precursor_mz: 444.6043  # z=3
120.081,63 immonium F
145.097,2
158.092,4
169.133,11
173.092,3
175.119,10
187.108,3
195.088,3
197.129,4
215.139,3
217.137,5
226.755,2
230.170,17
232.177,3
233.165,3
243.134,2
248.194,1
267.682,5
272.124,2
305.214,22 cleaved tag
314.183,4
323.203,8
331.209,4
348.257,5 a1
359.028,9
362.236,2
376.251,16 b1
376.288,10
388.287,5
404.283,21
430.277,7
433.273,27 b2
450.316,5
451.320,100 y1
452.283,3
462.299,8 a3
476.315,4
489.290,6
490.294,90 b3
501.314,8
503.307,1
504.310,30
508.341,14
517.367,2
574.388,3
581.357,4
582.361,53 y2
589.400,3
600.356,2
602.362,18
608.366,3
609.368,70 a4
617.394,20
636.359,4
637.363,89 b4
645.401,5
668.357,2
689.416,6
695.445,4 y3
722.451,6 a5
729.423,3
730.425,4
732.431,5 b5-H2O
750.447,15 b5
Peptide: [TMTpro]-AGGFLMK[TMTpro]
Estimated confidence: confident, 99%
Modifications: a TMTpro tag on the N-terminus and a TMTpro tag on K7; Molecular formula: C49[13C]14H104N10[15N]4O14S; Precursor error: -1.3 ppm; Bond coverage: 6 of 6; From protein: Phosphoglycerate kinase 1 (Pgk1, P09411); Taxon: Mus musculus; Order taken from the database: none

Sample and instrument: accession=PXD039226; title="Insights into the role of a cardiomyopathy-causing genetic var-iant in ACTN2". Species of origin: Mus musculus. The study asks how the cardiomyopathy-causing Actn2 p.Met228Thr missense variant affects the developing heart, using homozygous mouse embryos, which die before birth. Ventricles from wild-type and homozygous E15.5 embryos (6 per group) were compared by TMT-labelled quantitative proteomics, multiplexed in a single run. Experimental condition: strain: C57BL/6J; material: embryonic heart ventricle; time: embryonic day 15.5; multiplexed genotypes: wild type and homozygous Actn2 p.Met228Thr (6 each). The peptides come from proteins digested with trypsin. MS/MS acquired on Q Exactive HF.